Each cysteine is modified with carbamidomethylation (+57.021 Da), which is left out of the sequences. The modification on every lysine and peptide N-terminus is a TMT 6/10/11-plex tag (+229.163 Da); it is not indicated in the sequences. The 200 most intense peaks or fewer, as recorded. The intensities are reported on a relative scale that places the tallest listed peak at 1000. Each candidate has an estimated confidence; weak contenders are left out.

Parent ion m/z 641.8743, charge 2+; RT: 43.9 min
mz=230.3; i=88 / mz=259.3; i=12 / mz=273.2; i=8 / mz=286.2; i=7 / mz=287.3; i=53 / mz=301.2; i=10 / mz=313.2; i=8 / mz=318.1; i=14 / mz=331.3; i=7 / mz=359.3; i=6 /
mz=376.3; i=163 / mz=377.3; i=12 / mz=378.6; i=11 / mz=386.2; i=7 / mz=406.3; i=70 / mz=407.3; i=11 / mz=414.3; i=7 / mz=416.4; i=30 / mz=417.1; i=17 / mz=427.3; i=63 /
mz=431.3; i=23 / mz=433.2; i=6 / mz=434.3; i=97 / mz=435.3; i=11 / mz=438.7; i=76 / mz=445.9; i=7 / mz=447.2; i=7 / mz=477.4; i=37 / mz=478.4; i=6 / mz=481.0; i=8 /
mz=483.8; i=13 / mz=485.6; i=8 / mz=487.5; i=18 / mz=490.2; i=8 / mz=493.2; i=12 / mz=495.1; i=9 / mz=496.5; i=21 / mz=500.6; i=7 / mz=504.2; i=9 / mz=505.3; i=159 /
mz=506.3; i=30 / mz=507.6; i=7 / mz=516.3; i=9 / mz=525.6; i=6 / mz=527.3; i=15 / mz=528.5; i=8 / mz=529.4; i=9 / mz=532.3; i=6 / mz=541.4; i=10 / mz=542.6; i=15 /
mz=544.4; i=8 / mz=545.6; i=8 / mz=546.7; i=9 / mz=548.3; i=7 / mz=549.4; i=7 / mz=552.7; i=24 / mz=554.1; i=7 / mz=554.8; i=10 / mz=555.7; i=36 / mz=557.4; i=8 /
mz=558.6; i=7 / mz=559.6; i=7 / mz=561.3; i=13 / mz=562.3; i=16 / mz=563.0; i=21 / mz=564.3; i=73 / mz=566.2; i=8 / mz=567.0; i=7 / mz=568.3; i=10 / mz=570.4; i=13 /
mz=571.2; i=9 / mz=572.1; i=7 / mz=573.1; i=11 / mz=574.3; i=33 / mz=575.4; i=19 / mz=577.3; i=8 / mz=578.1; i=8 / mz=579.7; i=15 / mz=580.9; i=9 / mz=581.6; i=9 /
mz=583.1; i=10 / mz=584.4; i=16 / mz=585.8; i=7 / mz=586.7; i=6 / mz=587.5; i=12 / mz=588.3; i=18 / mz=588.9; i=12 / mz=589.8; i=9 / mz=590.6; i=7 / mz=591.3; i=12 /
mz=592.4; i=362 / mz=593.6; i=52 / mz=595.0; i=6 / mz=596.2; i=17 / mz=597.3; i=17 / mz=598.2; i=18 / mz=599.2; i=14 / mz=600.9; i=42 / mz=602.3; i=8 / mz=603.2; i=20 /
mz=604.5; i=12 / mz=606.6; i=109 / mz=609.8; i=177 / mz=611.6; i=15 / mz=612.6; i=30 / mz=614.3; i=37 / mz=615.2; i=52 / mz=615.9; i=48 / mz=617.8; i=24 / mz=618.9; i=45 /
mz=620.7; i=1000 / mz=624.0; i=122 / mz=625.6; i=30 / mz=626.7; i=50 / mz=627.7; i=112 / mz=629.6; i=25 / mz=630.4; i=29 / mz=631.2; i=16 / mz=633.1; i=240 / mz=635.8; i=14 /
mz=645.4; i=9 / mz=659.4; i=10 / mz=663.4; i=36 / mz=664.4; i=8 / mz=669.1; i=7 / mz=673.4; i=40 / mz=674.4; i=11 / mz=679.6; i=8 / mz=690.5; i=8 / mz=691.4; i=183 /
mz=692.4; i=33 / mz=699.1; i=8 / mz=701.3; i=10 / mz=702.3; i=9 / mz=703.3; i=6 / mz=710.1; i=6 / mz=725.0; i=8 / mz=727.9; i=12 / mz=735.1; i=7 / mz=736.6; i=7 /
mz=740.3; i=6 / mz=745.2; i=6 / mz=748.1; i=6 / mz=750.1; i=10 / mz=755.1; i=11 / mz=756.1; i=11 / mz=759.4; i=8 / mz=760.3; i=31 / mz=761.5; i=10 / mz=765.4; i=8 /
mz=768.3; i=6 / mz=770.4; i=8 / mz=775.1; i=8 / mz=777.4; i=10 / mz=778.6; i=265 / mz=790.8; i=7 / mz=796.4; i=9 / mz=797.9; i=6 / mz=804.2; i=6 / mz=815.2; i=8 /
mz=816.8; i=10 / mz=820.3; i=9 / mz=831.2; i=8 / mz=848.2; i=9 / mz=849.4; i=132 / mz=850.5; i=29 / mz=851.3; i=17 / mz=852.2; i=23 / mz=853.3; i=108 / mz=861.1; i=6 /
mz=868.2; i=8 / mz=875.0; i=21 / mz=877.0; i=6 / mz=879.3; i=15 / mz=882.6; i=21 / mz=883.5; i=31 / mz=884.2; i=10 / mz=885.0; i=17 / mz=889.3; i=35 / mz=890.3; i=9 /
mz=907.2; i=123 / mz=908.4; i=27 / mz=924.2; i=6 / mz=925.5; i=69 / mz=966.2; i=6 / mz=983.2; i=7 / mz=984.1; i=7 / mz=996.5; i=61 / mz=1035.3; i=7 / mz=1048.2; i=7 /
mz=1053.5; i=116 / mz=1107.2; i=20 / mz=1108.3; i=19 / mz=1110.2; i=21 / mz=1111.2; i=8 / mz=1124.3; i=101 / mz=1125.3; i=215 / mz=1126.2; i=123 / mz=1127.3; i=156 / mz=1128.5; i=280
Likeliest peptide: GFASVSEK
Match confidence: 99%
Competing matches: n/a
Mods: only the fixed ones
Elemental formula: C52[13C]8H97N11[15N]2O17
Monoisotopic mass: 1281.7334 Da
Explained intensity: 24%
Bond coverage: 3 of 7
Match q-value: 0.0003
Taxon: Homo sapiens
Fragment ions: 376.3: y1 | 996.5: y7 | 287.3: b1 | 434.3: b2 | 406.3: a2 | 477.4: a3 | 564.3: a4 | 505.3: b3 or y2 | 592.4: y3 or b4 | 691.4: b5 or y4 | 778.6: y5 or b6 | 633.1: precursor-H2O++ | 377.3: y1 iso1 | 435.3: b2 iso1

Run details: The sample under study is from Homo sapiens. The digesting enzyme was trypsin. Mass spectrometer Orbitrap Fusion, fragmentation CID. Expect fragment mass errors of up to 0.5 m/z.